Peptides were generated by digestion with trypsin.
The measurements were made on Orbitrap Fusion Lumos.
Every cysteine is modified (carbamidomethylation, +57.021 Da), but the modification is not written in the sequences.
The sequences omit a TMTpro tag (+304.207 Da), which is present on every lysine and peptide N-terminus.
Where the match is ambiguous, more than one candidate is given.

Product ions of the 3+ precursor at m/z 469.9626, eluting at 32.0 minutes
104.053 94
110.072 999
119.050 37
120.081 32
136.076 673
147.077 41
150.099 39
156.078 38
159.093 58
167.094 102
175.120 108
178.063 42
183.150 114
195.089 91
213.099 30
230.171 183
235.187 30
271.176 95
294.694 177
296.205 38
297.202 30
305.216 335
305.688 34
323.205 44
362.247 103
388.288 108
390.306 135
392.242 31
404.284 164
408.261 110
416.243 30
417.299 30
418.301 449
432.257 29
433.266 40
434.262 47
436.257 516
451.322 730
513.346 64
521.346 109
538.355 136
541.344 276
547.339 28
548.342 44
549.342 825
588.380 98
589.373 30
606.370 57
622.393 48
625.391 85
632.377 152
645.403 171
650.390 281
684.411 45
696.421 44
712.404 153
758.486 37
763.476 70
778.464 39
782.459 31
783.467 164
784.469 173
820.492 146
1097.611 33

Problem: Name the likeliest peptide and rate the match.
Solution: IMTLGHK 99%

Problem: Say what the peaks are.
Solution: 104.05 imm M; 110.07 imm H; 167.09 int. GH-CO; 195.09 int. GH; 294.69 y2++; 305.22 cleaved tag; 323.21 y3++; 390.31 a1; 418.30 b1; 451.32 y1; 521.35 a2; 549.34 b2; 588.38 y2; 622.39 a3; 632.38 b3-H2O; 645.40 y3; 650.39 b3; 758.49 y4; 763.48 b4; 820.49 b5

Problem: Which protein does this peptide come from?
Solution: Kinesin-like protein KIF3A (Kif3a, P28741), residues 198 to 204.

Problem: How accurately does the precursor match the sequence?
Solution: Referenced to the computed m/z of 469.9594, the error is +6.7 ppm.

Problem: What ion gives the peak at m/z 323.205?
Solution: The peak at m/z 323.205 is y3++: the last 3 residues (GHK), charge 2+.